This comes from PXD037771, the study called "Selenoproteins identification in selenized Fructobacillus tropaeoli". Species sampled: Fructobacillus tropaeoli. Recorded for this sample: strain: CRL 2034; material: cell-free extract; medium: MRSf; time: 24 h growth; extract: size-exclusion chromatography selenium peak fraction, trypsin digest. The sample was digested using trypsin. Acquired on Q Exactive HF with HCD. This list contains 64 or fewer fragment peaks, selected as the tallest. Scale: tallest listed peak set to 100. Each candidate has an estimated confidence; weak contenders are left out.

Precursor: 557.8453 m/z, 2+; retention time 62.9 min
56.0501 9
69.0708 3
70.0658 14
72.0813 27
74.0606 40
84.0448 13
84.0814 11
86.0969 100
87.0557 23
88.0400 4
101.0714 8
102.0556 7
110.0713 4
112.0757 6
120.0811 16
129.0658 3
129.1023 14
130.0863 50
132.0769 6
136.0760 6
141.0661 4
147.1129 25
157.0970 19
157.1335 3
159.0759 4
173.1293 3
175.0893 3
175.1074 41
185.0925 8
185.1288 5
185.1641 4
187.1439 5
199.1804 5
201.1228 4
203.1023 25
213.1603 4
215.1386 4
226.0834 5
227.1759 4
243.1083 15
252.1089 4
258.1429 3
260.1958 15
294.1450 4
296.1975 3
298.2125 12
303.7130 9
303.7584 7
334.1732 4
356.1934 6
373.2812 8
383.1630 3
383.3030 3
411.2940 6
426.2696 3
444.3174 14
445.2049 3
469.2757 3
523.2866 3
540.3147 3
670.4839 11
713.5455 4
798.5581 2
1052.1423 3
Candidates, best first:
- TTNQILALLK | very high
Formula: C50H91N13O15; Precursor error: +0.3 ppm; Matched intensity: 68%; Bonds covered: 6 of 9; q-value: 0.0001; Measured neutral mass: 1113.676 Da; Stretches of unproven order: N3-Q4
Fragment matches:
56.0501 9 none
69.0708 3 none
70.0658 14 none
72.0813 27 none
74.0606 40 a1
84.0448 13 immonium Q-NH3
84.0814 11 immonium K-NH3
86.0969 100 immonium L/I
87.0557 23 immonium N
88.0400 4 none
101.0714 8 immonium Q
102.0556 7 none
110.0713 4 none
112.0757 6 none
120.0811 16 none
129.0658 3 none
129.1023 14 y1-H2O
130.0863 50 y1-NH3
132.0769 6 none
136.0760 6 none
141.0661 4 none
147.1129 25 y1
157.0970 19 none
157.1335 3 internal LA-CO
159.0759 4 none
173.1293 3 none
175.0893 3 none
175.1074 41 a2
185.0925 8 b2-H2O
185.1288 5 internal LA
185.1641 4 none
187.1439 5 none
199.1804 5 internal IL-CO
201.1228 4 none
203.1023 25 b2
213.1603 4 none
215.1386 4 none
226.0834 5 none
227.1759 4 internal IL
243.1083 15 internal NQ
252.1089 4 none
258.1429 3 none
260.1958 15 y2
294.1450 4 none
296.1975 3 none
298.2125 12 internal ILA
303.7130 9 none
303.7584 7 none
334.1732 4 none
356.1934 6 internal NQI
373.2812 8 y3
383.1630 3 none
383.3030 3 none
411.2940 6 internal ILAL
426.2696 3 internal QILA
444.3174 14 y4
445.2049 3 b4
469.2757 3 internal NQIL
523.2866 3 none
540.3147 3 none
670.4839 11 y6
713.5455 4 none
798.5581 2 none
1052.1423 3 none